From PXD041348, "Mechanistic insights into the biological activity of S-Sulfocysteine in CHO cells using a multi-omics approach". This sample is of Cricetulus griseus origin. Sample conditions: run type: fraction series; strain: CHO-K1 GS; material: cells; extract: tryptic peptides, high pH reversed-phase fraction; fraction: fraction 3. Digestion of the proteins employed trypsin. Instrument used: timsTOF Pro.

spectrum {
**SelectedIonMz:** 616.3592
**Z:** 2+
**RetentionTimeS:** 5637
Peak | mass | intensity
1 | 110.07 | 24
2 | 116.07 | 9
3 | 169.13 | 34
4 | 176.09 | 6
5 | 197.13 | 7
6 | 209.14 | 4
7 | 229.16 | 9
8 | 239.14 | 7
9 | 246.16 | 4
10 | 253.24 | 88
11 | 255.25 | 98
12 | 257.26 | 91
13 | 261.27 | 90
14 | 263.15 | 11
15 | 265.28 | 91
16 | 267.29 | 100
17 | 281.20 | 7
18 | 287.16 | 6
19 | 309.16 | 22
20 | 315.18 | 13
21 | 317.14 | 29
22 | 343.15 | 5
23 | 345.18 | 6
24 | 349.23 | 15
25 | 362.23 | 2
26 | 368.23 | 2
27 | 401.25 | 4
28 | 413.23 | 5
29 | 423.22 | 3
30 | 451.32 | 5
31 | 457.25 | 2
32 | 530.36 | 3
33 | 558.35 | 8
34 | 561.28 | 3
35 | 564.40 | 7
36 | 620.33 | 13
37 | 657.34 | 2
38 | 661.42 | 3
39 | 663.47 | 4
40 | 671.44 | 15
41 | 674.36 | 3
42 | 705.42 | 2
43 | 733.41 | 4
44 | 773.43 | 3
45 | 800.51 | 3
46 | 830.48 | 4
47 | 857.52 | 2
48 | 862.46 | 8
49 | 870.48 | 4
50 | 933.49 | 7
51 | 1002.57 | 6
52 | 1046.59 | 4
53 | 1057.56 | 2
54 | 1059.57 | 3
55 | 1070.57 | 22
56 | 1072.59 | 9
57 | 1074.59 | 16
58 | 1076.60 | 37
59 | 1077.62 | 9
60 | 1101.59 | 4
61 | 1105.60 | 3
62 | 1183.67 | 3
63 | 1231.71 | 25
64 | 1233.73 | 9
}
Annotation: 246.16 (y2); 561.28 (y4); 674.36 (y5); 773.43 (y6); 870.48 (y7); 362.23 (b1); 558.35 (b3); 671.44 (b4); 857.52 (b5); 657.34 (y5-NH3); 530.36 (a3); 1231.71 (prec)
Candidate: [TMTpro]-GPVLWEAR - 90%
Modifications: a TMTpro tag on the N-terminus
Monoisotopic mass: 1230.7045 Da
Matched intensity: 7%
Cleavages seen: 6 of 7
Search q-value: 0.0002
Protein: Nurim (Nrm, G3HQQ1)
Location: 122-129
Organism: Cricetulus griseus
Measured neutral mass: 1230.704 Da
Looks chimeric with: [TMTpro]-GSGNLEAIHVIK[TMTpro]/3 at m/z 616.04, with 451.32 (y1); 564.40 (y2); 620.33 (b4); 663.47 (y3); 862.46 (b6); 933.49 (b7)